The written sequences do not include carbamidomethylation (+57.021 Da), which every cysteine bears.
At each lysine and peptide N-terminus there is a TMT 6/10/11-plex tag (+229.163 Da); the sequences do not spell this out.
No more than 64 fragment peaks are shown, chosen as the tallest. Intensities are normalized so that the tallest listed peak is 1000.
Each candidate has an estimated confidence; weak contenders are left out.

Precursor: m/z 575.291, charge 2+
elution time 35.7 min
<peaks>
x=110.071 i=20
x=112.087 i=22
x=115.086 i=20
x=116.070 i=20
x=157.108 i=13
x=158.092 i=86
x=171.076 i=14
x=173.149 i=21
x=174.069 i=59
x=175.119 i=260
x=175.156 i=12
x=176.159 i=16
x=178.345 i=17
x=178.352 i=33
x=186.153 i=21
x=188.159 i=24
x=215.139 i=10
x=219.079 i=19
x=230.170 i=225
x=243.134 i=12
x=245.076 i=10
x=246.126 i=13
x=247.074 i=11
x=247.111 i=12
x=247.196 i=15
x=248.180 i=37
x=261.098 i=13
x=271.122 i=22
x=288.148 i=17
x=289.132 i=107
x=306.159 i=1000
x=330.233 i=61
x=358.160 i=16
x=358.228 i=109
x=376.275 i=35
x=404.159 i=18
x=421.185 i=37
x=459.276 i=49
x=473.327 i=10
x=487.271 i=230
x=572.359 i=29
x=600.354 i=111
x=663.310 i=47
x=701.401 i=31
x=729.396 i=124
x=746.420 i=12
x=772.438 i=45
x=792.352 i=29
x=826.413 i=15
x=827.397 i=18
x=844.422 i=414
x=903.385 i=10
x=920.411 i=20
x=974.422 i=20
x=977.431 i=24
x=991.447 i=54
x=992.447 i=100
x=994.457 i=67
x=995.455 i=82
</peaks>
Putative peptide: QELEDMR
Confidence in the match: almost certain, 99%
Other candidates: -
Mods: only the fixed ones; Theoretical neutral mass: 1148.5699 Da; Intensity explained: 78%; Measured neutral mass: 1148.567 Da; Order not shown by the fragments: none
Peak assignments: immonium R-NH3 at 112.087; y1-H2O at 157.108; y1-NH3 at 158.092; y1 at 175.119; internal EL-CO at 215.139; internal DM-CO at 219.079; cleaved tag at 230.170; internal EL at 243.134; internal ED at 245.076; internal DM at 247.074; y2-H2O at 288.148; y2-NH3 at 289.132; y2 at 306.159; a1 at 330.233; internal LED at 358.160; b1 at 358.228; y3-NH3 at 404.159; y3 at 421.185; a2 at 459.276; b2 at 487.271; a3 at 572.359; b3 at 600.354; y5 at 663.310; a4 at 701.401; b4 at 729.396; y6 at 792.352; b5-H2O at 826.413; b5-NH3 at 827.397; b5 at 844.422

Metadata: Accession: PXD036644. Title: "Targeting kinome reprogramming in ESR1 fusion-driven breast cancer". The study covers Homo sapiens and Mus musculus. The sample: material: patient-derived xenograft tumor; clinical group: ER-positive breast cancer; fraction: 05. Proteolysis: trypsin. For these measurements the instrument was LTQ Orbitrap and fragmentation was done by HCD.